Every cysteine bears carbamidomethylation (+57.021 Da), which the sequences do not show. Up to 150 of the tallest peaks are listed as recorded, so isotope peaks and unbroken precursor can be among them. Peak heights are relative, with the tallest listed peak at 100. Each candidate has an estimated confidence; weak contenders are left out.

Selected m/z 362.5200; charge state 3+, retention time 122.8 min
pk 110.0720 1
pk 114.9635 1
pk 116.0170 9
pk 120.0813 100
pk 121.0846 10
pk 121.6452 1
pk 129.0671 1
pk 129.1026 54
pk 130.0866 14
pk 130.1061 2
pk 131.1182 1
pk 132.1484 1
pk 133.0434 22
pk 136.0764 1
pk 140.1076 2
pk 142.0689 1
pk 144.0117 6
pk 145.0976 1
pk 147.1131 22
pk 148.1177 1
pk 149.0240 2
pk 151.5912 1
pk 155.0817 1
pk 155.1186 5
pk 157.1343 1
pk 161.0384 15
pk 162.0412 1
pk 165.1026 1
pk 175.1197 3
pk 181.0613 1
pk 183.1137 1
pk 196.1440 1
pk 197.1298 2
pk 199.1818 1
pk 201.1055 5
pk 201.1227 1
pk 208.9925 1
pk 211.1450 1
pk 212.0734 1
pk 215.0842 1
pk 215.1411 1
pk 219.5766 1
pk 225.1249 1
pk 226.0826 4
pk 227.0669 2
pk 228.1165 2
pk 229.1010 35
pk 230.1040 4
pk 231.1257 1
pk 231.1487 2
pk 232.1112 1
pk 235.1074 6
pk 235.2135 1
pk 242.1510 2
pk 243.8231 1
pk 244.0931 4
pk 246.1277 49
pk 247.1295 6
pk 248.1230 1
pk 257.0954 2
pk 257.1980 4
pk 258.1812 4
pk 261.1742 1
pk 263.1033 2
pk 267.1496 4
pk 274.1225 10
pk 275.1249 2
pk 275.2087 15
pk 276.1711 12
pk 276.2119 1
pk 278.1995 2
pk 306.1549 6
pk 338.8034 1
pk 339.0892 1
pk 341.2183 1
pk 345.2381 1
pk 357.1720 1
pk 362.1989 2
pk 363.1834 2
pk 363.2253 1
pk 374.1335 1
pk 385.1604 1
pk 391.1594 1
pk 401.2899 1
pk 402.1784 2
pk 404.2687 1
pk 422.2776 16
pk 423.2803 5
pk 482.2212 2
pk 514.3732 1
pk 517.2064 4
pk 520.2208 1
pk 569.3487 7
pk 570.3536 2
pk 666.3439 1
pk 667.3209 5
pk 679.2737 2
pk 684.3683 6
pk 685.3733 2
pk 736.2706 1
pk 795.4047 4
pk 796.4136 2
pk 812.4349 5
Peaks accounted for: 120.08 [immonium F] | 121.08 [immonium F isotope] | 129.10 [y1-H2O] | 130.09 [y1-NH3] | 130.11 [y1-H2O isotope] | 133.04 [a1] | 147.11 [y1] | 148.12 [y1 isotope] | 235.11 [internal DF-CO] | 242.15 [internal IQ] | 244.09 [internal QD] | 246.13 [a2] | 247.13 [a2 isotope] | 257.20 [y2-H2O] | 258.18 [y2-NH3] | 263.10 [internal DF] | 274.12 [b2] | 275.12 [b2 isotope] | 275.21 [y2] | 276.17 [internal FK] | 276.21 [y2 isotope] | 385.16 [b3-NH3] | 391.16 [internal QDF] | 402.18 [b3] | 404.27 [y3-H2O] | 422.28 [y3] | 423.28 [y3 isotope] | 517.21 [b4] | 569.35 [y4] | 570.35 [y4 isotope] | 684.37 [y5] | 685.37 [y5 isotope] | 795.40 [y6-NH3] | 796.41 [y6-NH3 isotope] | 812.43 [y6]
ID: CIQDFFKK (0.99)
Formula: C50H76N12O13S | Error: +0.6 ppm | Explained intensity: 71% | Backbone bonds with an ion: 6 of 7 | Organism: Homo sapiens | Order not fixed by the main ion series: C1-I2

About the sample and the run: The sample comes from Homo sapiens. The sample: strain: HEK293T; material: cells; method: Q Exactive, data-dependent MS/MS. Peptides were generated by digestion with trypsin. Spectra were acquired by HCD fragmentation.